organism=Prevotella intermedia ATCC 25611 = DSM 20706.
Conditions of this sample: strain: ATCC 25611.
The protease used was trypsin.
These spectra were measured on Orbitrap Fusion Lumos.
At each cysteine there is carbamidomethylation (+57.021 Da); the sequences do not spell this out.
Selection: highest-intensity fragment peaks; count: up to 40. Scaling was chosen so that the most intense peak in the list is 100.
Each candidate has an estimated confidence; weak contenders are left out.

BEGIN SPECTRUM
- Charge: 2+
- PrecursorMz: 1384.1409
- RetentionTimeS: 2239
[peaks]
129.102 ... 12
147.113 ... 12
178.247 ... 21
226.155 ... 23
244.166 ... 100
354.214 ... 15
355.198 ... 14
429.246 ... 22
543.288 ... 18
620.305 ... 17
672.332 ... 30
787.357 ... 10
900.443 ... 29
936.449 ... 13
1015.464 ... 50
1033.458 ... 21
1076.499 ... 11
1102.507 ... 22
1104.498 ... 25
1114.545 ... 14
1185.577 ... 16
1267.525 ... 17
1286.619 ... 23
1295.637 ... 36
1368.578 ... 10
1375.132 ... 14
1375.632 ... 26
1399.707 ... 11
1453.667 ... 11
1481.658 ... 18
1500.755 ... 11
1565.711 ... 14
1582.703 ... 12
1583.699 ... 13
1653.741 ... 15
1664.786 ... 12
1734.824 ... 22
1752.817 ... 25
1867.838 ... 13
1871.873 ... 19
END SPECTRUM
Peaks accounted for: 147.113 y1 +K | 244.166 y2 +P | 429.246 y4 +GQ | 543.288 y5 +N | 672.332 y6 +E | 787.357 y7 +D | 900.443 y8 +L | 1015.464 y9 +D | 1114.545 y10 +V | 1185.577 y11 +A | 1286.619 y12 +T | 1399.707 y13 +L | 1500.755 y14 +T | 1734.824 y16 +AM[+31.9898] | 1871.873 y17 +H | 936.449 y17++ | 1102.507 y21++ | 1033.458 b10 | 1104.498 b11 +A | 1267.525 b12 +M[+31.9898] | 1368.578 b13 +T | 1481.658 b14 +L | 1582.703 b15 +T | 1653.741 b16 +A | 1752.817 b17 +V | 1867.838 b18 +D | 129.102 y1-H2O | 226.155 y2-H2O | 354.214 y3-H2O | 355.198 y3-NH3 | 1076.499 a11 | 1453.667 a14 | 1375.132 prec-H2O++ | 1375.632 prec-NH3++ | 1583.699 b15 isotope
Assignment: ISTFDSGSTHAM[+31.9898]TLTAVDLDENGQPK - high, 90%
Theoretical neutral mass: 2766.2654 Da
Intensity explained: 88%
Backbone bonds with an ion: 17 of 25
Observed mass: 2766.267 Da